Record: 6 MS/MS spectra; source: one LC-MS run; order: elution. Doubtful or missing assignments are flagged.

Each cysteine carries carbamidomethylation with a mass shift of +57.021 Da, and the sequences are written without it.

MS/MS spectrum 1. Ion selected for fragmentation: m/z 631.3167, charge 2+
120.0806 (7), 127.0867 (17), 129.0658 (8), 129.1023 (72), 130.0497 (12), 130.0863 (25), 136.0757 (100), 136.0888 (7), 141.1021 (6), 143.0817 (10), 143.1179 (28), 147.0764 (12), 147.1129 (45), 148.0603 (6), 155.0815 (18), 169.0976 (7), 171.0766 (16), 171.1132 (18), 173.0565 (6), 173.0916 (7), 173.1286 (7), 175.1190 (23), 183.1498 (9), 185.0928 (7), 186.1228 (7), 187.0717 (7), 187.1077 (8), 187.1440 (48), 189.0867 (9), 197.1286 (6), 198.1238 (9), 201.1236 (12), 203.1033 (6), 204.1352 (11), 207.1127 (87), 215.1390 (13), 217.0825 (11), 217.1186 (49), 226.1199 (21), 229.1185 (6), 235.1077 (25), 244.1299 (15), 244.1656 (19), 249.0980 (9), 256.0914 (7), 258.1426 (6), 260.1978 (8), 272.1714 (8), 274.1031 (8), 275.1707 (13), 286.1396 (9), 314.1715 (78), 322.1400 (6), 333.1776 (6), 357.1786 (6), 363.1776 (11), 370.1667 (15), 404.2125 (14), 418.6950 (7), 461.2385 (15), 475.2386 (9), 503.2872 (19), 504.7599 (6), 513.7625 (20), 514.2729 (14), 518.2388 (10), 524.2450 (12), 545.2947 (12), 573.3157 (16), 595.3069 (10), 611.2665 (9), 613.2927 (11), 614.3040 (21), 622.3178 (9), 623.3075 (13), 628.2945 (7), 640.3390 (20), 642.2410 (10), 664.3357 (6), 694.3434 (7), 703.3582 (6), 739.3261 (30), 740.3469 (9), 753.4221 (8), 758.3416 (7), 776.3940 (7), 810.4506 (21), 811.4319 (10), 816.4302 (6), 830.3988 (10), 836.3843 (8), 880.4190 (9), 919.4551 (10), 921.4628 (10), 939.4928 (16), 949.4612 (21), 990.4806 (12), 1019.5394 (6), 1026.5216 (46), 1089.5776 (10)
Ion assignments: 129.1023 y1-H2O+; 130.0863 y1-NH3+; 136.0757 immonium Y; 147.1129 y1+; 207.1127 a2+; 235.1077 b2+; 256.0914 int(SEG-H2O); 258.1426 y2-H2O+; 274.1031 int(SEG); 322.1400 b3+; 333.1776 y3+; 357.1786 int(VAGE); 404.2125 y4+; 461.2385 y9-H2O++; 503.2872 y5+; 504.7599 y10-H2O++; 513.7625 y10++; 595.3069 y11++; 623.3075 y6-NH3+; 640.3390 y6+; 740.3469 b7-H2O+; 753.4221 y7+; 758.3416 b7+; 810.4506 y8+; 921.4628 y9-H2O+; 939.4928 y9+; 1026.5216 y10+
Plausible peptides:
  AYSEGLHVAGEK at M+1 | very strong, 99%
Mods: none
Theoretical neutral mass: 1259.6146 Da
Intensity explained: 40%
Backbone bonds with an ion: 10 of 11

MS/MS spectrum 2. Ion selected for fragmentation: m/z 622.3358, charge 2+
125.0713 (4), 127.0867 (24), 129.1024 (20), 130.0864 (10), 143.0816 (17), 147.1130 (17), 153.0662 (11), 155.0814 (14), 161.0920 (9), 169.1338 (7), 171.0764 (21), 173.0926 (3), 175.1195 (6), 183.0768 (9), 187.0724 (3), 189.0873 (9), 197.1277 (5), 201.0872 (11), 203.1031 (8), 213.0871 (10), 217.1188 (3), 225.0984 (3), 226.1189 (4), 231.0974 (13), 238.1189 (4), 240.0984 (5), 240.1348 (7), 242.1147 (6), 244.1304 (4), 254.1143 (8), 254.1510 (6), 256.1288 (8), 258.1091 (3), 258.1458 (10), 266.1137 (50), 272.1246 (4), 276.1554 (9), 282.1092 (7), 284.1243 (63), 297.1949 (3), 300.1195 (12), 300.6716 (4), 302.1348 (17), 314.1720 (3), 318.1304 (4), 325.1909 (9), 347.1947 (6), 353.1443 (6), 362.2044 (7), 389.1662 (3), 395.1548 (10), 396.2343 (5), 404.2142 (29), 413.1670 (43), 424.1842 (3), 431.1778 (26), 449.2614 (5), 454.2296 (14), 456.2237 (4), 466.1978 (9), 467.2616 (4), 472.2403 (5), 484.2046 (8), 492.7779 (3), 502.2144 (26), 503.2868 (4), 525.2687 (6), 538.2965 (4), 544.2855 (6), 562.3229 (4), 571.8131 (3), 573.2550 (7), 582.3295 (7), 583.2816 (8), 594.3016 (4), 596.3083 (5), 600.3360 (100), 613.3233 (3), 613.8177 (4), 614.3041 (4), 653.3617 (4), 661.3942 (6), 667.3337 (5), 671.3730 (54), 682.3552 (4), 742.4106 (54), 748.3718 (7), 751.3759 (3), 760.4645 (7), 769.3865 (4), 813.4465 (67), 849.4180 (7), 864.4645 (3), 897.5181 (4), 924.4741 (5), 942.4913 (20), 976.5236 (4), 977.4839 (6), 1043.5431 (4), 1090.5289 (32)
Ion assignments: 129.1024 y1-H2O+; 130.0864 y1-NH3+; 147.1130 y1+; 161.0920 a2+; 171.0764 b2-H2O+; 189.0873 b2+; 242.1147 b3-H2O+; 258.1458 y2-NH3+; 362.2044 y3+; 449.2614 y8++; 492.7779 y9++; 562.3229 y5+; 583.2816 b6+; 613.8177 precursor-NH3++; 661.3942 y6+; 682.3552 b7+; 751.3759 b8-H2O+; 760.4645 y7+; 769.3865 b8+; 864.4645 b9-H2O+; 897.5181 y8+
Plausible peptides:
  STASHVVSISQK | strong, 90%
Mods: none
Theoretical neutral mass: 1242.6568 Da
Intensity explained: 14%
Backbone bonds with an ion: 9 of 11

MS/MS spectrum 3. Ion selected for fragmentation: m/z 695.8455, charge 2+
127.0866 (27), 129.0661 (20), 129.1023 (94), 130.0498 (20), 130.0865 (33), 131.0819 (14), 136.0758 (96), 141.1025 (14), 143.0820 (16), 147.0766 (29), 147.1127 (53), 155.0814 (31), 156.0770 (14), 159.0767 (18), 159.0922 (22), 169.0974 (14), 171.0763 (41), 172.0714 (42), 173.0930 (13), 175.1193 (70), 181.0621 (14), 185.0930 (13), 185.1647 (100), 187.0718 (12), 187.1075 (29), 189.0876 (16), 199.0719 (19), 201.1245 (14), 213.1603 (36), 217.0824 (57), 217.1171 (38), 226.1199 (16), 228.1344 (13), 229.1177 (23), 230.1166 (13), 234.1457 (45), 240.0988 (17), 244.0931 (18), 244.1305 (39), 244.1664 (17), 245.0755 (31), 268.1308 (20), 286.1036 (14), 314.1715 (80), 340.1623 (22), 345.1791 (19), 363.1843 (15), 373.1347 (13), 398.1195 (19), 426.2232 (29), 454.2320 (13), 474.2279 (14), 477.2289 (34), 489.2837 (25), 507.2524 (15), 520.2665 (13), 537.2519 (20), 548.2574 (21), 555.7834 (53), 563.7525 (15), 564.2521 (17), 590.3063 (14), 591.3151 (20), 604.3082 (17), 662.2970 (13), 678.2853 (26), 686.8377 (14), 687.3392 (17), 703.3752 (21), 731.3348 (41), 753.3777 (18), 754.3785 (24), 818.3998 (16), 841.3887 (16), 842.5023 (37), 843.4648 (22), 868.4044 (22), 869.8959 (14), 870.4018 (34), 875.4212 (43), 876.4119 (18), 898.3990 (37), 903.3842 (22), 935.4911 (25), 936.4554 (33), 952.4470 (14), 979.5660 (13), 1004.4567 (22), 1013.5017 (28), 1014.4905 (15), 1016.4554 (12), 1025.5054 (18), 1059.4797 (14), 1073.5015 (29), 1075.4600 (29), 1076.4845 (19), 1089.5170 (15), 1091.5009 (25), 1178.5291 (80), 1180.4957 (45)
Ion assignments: no assignments
Plausible peptides: not identified

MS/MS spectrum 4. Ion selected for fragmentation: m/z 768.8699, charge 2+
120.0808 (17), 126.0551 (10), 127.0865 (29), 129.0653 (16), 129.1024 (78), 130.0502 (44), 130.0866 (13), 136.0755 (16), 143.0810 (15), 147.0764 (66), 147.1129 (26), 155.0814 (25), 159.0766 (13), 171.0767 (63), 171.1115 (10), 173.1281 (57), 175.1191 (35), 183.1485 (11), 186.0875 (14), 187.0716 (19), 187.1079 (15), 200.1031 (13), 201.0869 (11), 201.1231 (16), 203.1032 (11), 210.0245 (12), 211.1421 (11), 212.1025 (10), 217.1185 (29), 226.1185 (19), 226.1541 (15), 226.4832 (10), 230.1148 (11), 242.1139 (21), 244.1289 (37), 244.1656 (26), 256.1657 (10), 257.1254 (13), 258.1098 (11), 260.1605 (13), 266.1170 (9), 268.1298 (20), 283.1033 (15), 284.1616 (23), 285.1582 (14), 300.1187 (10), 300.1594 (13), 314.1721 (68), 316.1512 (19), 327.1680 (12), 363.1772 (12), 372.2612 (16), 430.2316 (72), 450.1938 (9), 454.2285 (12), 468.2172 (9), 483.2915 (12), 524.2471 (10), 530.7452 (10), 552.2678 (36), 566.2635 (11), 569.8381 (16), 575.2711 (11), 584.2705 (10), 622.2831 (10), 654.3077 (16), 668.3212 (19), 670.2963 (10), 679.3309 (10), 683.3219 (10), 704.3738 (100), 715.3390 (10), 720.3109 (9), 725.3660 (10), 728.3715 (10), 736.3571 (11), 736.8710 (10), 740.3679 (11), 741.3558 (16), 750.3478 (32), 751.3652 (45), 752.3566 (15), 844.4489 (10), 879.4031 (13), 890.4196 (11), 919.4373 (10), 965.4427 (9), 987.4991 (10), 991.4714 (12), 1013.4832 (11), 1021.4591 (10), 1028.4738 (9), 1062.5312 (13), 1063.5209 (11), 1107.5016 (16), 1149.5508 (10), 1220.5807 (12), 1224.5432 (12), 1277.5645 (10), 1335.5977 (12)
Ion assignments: 129.1024 y1-H2O+; 130.0866 y1-NH3+; 147.1129 y1+; 173.1281 a2+; 201.1231 b2+; 316.1512 b3+; 372.2612 y3+; 483.2915 y4-H2O+; 566.2635 y10-H2O++; 575.2711 y10++; 668.3212 y12++; 844.4489 y7+; 991.4714 y8+; 1062.5312 y9+; 1149.5508 y10+; 1220.5807 y11+; 1335.5977 y12+
Plausible peptides:
  SLDASAM[Oxidation]DLDEPKK at M+1 | strong, 90%
Mods: oxidation on M7
Theoretical neutral mass: 1534.7185 Da
Intensity explained: 18%
Backbone bonds with an ion: 8 of 13

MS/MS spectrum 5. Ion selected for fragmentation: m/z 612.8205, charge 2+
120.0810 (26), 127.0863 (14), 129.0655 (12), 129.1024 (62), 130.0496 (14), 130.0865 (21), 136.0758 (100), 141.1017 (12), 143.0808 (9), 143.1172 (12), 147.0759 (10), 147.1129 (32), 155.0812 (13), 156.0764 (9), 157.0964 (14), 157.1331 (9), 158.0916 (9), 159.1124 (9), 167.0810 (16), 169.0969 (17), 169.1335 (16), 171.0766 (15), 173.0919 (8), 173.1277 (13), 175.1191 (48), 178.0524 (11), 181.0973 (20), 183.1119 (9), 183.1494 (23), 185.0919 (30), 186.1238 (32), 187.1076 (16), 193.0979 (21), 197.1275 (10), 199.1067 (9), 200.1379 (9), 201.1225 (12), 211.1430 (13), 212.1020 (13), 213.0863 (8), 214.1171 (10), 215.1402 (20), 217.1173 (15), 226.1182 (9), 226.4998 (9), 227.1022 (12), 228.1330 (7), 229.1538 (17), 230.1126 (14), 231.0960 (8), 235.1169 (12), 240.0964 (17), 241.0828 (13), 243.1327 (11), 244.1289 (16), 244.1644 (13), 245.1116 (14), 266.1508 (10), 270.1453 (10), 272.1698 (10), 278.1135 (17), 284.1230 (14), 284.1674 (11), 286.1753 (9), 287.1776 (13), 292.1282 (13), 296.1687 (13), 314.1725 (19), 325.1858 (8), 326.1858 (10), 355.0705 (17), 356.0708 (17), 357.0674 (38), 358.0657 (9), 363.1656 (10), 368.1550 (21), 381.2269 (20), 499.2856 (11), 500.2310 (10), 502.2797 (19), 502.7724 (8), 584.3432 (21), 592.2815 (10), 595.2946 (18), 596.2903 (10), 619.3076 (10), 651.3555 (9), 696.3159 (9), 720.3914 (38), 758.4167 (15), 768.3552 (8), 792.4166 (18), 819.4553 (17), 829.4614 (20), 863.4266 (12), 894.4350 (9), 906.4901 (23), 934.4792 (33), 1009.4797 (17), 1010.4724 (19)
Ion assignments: 129.1024 y1-H2O+; 130.0865 y1-NH3+; 136.0758 immonium Y; 147.1129 y1+; 193.0979 a2+; 200.1379 y2-H2O+; 201.1225 y2-NH3+; 502.2797 y11++; 720.3914 y8+; 819.4553 y9+; 906.4901 y10+
Plausible peptides:
  GYPSVGGSITSAK at M+1 | strong, 90%
Mods: none
Theoretical neutral mass: 1222.6194 Da
Intensity explained: 22%
Backbone bonds with an ion: 5 of 12

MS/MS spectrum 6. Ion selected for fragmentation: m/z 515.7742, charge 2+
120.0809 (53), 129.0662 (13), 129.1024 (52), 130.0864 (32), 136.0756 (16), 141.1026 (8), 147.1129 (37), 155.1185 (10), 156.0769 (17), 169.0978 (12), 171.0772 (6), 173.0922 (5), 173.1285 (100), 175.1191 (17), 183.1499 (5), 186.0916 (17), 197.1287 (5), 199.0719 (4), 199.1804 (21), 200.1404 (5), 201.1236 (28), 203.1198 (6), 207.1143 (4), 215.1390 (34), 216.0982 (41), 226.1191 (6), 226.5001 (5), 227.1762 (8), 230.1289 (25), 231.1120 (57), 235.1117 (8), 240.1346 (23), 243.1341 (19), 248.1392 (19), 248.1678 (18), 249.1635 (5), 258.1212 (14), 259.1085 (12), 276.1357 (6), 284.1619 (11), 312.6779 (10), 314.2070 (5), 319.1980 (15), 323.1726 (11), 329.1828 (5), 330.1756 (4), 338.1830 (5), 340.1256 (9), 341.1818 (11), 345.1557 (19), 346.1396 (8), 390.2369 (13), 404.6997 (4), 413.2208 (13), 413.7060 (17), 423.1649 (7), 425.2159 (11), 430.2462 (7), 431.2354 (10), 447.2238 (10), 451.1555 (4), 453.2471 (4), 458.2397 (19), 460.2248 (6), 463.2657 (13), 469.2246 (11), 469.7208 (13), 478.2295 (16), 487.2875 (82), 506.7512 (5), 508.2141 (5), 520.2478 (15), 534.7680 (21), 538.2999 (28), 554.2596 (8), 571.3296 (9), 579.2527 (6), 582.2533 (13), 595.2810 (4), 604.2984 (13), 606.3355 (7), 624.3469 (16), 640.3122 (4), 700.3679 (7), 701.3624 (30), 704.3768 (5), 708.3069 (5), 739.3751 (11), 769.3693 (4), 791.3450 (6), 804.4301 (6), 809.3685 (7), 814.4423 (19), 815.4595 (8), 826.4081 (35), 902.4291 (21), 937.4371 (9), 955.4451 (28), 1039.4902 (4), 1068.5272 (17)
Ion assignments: 136.0756 immonium Y; 175.1191 y1+; 199.0719 b2-NH3+; 216.0982 b2+; 329.1828 b3+; 338.1830 y2+; 425.2159 y3+; 538.2999 y4+; 701.3624 y5+; 814.4423 y6+
Plausible peptides:
  TNLYISYR at M+1 | strong, 90%
Mods: none
Theoretical neutral mass: 1028.5291 Da
Intensity explained: 11%
Backbone bonds with an ion: 6 of 7

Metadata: Sample species: Sporothrix sp. Protein cleavage by trypsin. Peptides were fragmented with HCD and the spectra were recorded on Orbitrap Exploris 480.